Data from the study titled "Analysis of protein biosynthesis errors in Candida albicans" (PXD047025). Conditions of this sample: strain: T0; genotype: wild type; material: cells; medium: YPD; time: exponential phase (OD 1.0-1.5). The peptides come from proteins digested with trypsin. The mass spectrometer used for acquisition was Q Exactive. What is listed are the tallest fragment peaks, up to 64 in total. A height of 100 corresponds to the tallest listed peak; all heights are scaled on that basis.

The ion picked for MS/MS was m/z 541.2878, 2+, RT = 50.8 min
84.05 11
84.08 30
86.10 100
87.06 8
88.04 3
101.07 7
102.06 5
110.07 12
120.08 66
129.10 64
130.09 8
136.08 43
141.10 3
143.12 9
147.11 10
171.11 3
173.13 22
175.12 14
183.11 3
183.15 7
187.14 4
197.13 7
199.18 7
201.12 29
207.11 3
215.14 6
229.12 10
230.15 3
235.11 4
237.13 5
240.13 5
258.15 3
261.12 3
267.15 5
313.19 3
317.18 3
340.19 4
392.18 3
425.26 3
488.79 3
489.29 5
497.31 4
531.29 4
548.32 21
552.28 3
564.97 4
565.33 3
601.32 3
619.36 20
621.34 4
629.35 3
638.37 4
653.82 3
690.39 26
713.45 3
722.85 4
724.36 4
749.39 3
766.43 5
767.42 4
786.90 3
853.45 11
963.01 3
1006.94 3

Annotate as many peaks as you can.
{"y1": 175.12, "y4": 548.32, "y5": 619.36, "y6": 690.39, "y7": 853.45, "b2": 229.12, "b3": 392.18, "y4-NH3": 531.29, "a1": 88.04, "a2": 201.12, "int(YA-CO)": 207.11, "int(YA)": 235.11, "int(AAP)": 240.13, "int(PY)": 261.12, "imm L/I": 86.10, "imm Y": 136.08}

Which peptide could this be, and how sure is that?
* DLYAAPYLR, probability 99%

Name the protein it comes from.
Deoxyhypusine hydroxylase (LIA1, Q59Z14), residues 83 to 91.

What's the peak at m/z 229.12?
The ion observed at m/z 229.12 is b2. It represents the first 2 residues (DL), charge 1+.

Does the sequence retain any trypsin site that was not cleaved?
Zero missed sites.